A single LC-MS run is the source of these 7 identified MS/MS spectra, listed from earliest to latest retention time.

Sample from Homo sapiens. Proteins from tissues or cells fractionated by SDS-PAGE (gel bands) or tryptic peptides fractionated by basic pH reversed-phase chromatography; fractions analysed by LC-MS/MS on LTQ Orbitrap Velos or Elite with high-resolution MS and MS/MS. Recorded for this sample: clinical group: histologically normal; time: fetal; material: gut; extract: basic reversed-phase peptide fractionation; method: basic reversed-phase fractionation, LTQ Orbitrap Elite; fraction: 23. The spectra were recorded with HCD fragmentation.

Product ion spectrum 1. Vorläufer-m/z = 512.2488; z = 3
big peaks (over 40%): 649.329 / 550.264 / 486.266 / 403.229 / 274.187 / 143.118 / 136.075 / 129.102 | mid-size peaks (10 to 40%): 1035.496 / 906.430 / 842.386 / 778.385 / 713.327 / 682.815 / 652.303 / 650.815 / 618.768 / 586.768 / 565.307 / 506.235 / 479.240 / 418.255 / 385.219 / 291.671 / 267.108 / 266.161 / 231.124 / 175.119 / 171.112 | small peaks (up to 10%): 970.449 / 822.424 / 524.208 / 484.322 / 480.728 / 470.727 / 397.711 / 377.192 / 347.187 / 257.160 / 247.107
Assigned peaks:
143.118: a2
486.266: y4-64
274.187: y2
649.329: y5-64
136.075: imm(Y)
550.264: y4
403.229: y3
175.119: y1
586.768: y9-64^2
713.327: y5
267.108: int(HE)
650.815: y10-64^2
418.255: b4-18
618.768: y9^2
171.112: b2
906.430: y7-64
385.219: y3-18
266.161: int(KH)
682.815: y10^2
565.307: b5
257.160: y2-17
347.187: b6^2
524.208: int(HEQE)
Proposed peptides:
1. AVKHEQEYM[Oxidation]EVR - confident
Bond coverage: 9 of 11

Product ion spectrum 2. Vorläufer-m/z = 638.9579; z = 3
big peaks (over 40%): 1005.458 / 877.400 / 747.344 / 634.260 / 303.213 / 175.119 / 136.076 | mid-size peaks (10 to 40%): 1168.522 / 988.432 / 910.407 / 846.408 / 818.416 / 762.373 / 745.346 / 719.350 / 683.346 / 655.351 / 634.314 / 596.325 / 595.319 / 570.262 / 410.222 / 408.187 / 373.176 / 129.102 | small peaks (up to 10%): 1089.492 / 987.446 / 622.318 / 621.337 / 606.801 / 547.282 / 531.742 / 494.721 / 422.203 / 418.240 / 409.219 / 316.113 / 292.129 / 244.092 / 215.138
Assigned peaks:
136.076: imm(Y)
634.260: b5
747.344: b6
303.213: y2
877.400: y7
175.119: y1
1005.458: y8
683.346: b6-64
719.350: a6
762.373: y6
988.432: y8-17
634.314: y5
570.262: b5-64
910.407: b7
846.408: b7-64
745.346: y6-17
1168.522: y9
373.176: y6-17^2
494.721: y8-17^2
987.446: y8-18
244.092: int(QD)
1089.492: b9-64
292.129: int(YQ)
418.240: y3
547.282: y4
Proposed peptides:
1. RM[Oxidation]ESNLYQDQSEDKR - confident
Bond coverage: 10 of 14

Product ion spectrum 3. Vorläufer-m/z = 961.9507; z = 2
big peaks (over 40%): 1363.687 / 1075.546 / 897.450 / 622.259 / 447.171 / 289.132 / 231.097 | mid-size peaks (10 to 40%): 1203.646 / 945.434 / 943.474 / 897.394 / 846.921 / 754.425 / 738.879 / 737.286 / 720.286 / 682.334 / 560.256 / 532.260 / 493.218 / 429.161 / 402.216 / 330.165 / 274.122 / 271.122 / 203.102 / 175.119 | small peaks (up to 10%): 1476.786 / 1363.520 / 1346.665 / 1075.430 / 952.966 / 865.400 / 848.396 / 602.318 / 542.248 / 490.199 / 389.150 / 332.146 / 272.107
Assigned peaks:
289.132: int(C[Carbamidomethyl]K)
447.171: b4
231.097: b2
622.259: y5
493.218: y4
560.256: b5
402.216: int(IC[Carbamidomethyl]K)
429.161: b4-18
846.921: y14^2
737.286: y6
943.474: b8-18
682.334: y11^2
532.260: a5
738.879: y12^2
330.165: int(TDI)
175.119: y1
274.122: int(IC[Carbamidomethyl])
720.286: b6
203.102: a2
848.396: b7
865.400: y7
542.248: b5-18
332.146: b3
490.199: int(TDIC[Carbamidomethyl])
389.150: int(DIC[Carbamidomethyl])
602.318: y10^2
Proposed peptides:
1. TETDIC[Carbamidomethyl]KLPKDEGTC[Carbamidomethyl]R - confident
Bond coverage: 11 of 15

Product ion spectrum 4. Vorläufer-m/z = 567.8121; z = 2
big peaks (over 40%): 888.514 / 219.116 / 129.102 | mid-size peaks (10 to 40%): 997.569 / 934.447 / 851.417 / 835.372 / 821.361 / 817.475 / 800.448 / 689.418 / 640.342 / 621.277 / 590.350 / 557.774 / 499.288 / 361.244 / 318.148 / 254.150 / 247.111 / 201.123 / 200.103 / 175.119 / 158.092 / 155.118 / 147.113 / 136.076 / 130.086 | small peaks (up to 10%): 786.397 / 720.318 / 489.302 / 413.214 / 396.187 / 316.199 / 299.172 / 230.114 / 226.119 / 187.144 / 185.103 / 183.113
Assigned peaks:
219.116: a2
888.514: y8
129.102: y1-18
590.350: y5
247.111: b2
689.418: y6
318.148: b3
817.475: y7
800.448: y7-17
147.113: y1
361.244: y3
254.150: b3-64
130.086: y1-17
200.103: int(AQ)
201.123: int(VT)
183.113: b2-64
230.114: int(TQ)
299.172: int(VAQ)
489.302: y4
Proposed peptides:
1. M[Oxidation]VAQVTQTLK - confident
Bond coverage: 7 of 9

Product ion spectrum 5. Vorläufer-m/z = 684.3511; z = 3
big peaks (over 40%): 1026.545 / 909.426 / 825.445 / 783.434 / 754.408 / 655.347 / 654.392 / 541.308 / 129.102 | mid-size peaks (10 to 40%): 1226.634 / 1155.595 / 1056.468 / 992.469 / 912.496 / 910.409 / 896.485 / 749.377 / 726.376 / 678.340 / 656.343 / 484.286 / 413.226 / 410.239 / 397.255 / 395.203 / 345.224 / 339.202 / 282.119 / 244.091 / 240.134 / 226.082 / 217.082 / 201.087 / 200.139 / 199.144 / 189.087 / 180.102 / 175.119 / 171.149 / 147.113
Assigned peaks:
541.308: y5
129.102: y1-18
754.408: b8
654.392: y6
825.445: b9
783.434: y7
339.202: int(PAAV)
217.082: b2
240.134: int(PAA)
397.255: y3
413.226: b9^2
200.139: int(AK)
395.203: int(IGSH)
189.087: a2
410.239: int(PAAVA)
282.119: int(GSH)
896.485: b10
244.091: int(EN)
147.113: y1
201.087: int(EA)
226.082: int(EN-18)
484.286: y4
Proposed peptides:
1. SEAKPAAVAAENEEIGSHIK - confident
Bond coverage: 10 of 19

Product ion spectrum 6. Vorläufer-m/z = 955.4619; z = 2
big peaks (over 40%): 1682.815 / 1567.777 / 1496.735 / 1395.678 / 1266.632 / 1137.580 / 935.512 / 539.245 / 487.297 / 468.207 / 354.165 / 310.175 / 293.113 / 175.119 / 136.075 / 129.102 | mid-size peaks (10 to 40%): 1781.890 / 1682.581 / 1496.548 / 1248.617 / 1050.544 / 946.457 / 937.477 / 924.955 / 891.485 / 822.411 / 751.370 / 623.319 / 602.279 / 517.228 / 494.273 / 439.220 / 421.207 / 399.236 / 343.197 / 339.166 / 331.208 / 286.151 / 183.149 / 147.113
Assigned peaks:
175.119: y1
136.075: imm(Y)
822.411: y7
946.457: precursor-18^2
494.273: y4
751.370: y6
623.319: y5
331.208: y3
343.197: b3
Proposed peptides:
1. KVDATEESDLAQQ[Deamidated]YGVR - fairly confident
2. KVDATEESDLAQ[Deamidated]QYGVR - doubtful
These differ only in where the modification sits.
Bond coverage: 7 of 16

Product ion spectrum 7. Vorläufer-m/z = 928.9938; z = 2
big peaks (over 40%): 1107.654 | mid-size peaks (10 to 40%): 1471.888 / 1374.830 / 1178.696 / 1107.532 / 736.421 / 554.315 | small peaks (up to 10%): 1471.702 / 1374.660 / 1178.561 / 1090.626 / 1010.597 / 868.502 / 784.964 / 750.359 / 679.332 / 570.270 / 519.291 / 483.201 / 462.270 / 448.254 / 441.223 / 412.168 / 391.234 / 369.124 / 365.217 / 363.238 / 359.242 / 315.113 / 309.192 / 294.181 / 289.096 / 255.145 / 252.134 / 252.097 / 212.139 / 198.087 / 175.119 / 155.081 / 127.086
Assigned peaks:
736.421: y17^2
554.315: y13^2
750.359: b8
175.119: y1
483.201: b5
289.096: b3
Proposed peptides:
1. AC[Carbamidomethyl]GPPPVAPPAAVAAVAGGAR - fairly confident
Bond coverage: 5 of 20